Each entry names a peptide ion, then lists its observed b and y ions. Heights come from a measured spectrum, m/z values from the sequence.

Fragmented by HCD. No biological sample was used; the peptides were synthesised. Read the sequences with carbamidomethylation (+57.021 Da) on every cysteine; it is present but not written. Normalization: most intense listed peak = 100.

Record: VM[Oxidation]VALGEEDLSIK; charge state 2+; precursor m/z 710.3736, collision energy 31
[147.113,7] "y(1)", [247.111,100] "b(2)", [260.197,4] "y(2)", [346.180,44] "b(3)", [347.229,15] "y(3)", [417.217,23] "b(4)", [460.313,18] "y(4)", [530.301,3] "b(5)",
[575.340,9] "y(5)", [660.839,1] "y(12)^2+", [704.383,10] "y(6)", [833.425,8] "y(7)", [890.447,70] "y(8)", [1003.531,46] "y(9)", [1074.568,55] "y(10)", [1173.636,59] "y(11)"

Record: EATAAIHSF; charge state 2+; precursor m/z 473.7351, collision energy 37
[166.086,28] "y(1)", [201.087,18] "b(2)", [253.118,16] "y(2)", [302.135,3] "b(3)", [373.172,9] "b(4)", [390.177,100] "y(3)", [409.214,16] "y(8)^2+", [503.261,17] "y(4)",
[557.293,3] "b(6)", [574.298,37] "y(5)", [645.336,20] "y(6)", [746.383,7] "y(7)", [817.420,2] "y(8)"

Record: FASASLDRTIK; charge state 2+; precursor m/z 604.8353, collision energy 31
[147.113,53] "y(1)", [219.113,76] "b(2)", [260.197,9] "y(2)", [306.145,28] "b(3)", [377.182,5] "b(4)", [416.748,7] "y(7)^2+", [452.267,14] "y(8)^2+", [475.241,7] "b(9)^2+",
[495.783,96] "y(9)^2+", [517.346,25] "y(4)", [531.301,48] "y(10)^2+", [632.373,20] "y(5)", [692.325,5] "b(7)", [745.457,23] "y(6)", [832.489,67] "y(7)", [848.426,5] "b(8)",
[903.526,34] "y(8)", [949.474,15] "b(9)", [990.558,100] "y(9)", [1061.595,18] "y(10)", [1062.558,29] "b(10)"

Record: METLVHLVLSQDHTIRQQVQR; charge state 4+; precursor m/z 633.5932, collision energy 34
[175.119,11] "y(1)", [261.090,32] "b(2)", [303.178,2] "y(2)", [356.178,5] "b(6)^2+", [362.138,16] "b(3)", [389.223,5] "y(9)^3+", [407.736,1] "y(6)^2+", [412.720,3] "b(7)^2+",
[464.278,4] "y(7)^2+", [470.252,1] "y(11)^3+", [475.222,3] "b(4)", [499.262,4] "y(12)^3+", [514.802,10] "y(8)^2+", [530.305,2] "y(4)", [536.957,3] "y(13)^3+", [569.980,4] "y(14)^3+",
[583.331,91] "y(9)^2+", [607.674,3] "y(15)^3+", [640.845,15] "y(10)^2+", [653.361,51] "y(16)^3+", [658.363,3] "y(5)", [686.384,12] "y(17)^3+", [704.874,13] "y(11)^2+", [711.349,7] "b(6)",
[724.078,5] "y(18)^3+", [748.390,55] "y(12)^2+", [757.761,26] "y(19)^3+", [800.775,16] "y(20)^3+", [804.932,72] "y(13)^2+", [824.433,7] "b(7)", [854.466,100] "y(14)^2+", [911.008,76] "y(15)^2+",
[923.502,6] "b(8)", [979.538,39] "y(16)^2+", [1029.072,8] "y(17)^2+", [1036.586,1] "b(9)", [1165.655,3] "y(9)"

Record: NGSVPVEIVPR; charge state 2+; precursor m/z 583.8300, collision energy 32
[172.072,9] "b(2)", [175.119,1] "y(1)", [259.104,11] "b(3)", [272.172,4] "y(2)", [358.172,1] "b(4)", [371.240,3] "y(3)", [405.248,14] "y(7)^2+", [454.782,2] "y(8)^2+",
[484.324,5] "y(4)", [613.367,9] "y(5)", [712.435,4] "y(6)", [809.488,100] "y(7)", [908.556,7] "y(8)", [995.588,3] "y(9)"

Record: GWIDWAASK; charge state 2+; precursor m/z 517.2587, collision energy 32
[147.113,4] "y(1)", [234.145,15] "y(2)", [244.108,100] "b(2)", [305.182,19] "y(3)", [357.192,2] "b(3)", [376.219,16] "y(4)", [395.708,1] "y(7)^2+", [562.298,25] "y(5)",
[677.325,51] "y(6)", [790.409,61] "y(7)"

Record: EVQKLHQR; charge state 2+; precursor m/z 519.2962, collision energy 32
[175.119,35] "y(1)", [229.118,9] "b(2)", [303.178,35] "y(2)", [341.211,11] "y(5)^2+", [357.177,9] "b(3)", [405.241,26] "y(6)^2+", [440.236,97] "y(3)", [454.775,24] "y(7)^2+",
[553.320,100] "y(4)", [598.356,10] "b(5)", [681.415,84] "y(5)", [809.474,63] "y(6)"

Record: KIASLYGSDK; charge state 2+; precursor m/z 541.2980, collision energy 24
[147.113,8] "y(1)", [242.186,16] "b(2)", [262.140,3] "y(2)", [313.223,5] "b(3)", [349.172,2] "y(3)", [400.255,2] "b(4)", [406.193,7] "y(4)", [477.251,2] "y(9)^2+",
[513.340,4] "b(5)", [569.257,12] "y(5)", [676.403,3] "b(6)", [682.341,5] "y(6)", [769.373,18] "y(7)", [820.456,2] "b(8)", [840.410,100] "y(8)", [935.483,10] "b(9)",
[953.494,58] "y(9)"

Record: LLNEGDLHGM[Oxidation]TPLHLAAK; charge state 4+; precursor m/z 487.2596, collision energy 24
[147.113,3] "y(1)", [218.150,2] "y(2)", [227.175,29] "b(2)", [270.169,1] "y(5)^2+", [289.187,2] "y(3)", [341.218,3] "b(3)", [375.237,3] "y(7)^2+", [397.882,3] "y(11)^3+",
[402.271,3] "y(4)", [435.576,15] "y(12)^3+", [470.261,1] "b(4)", [492.926,13] "y(14)^3+", [527.789,8] "y(10)^2+", [535.940,14] "y(15)^3+", [539.330,3] "y(5)", [573.954,100] "y(16)^3+",
[596.319,11] "y(11)^2+", [600.642,1] "b(17)^3+", [611.649,24] "y(17)^3+", [642.309,2] "b(6)", [652.861,10] "y(12)^2+", [710.374,4] "y(13)^2+", [738.885,65] "y(14)^2+", [749.467,5] "y(7)",
[803.406,21] "y(15)^2+", [850.515,1] "y(8)", [860.428,8] "y(16)^2+", [1054.571,2] "y(10)"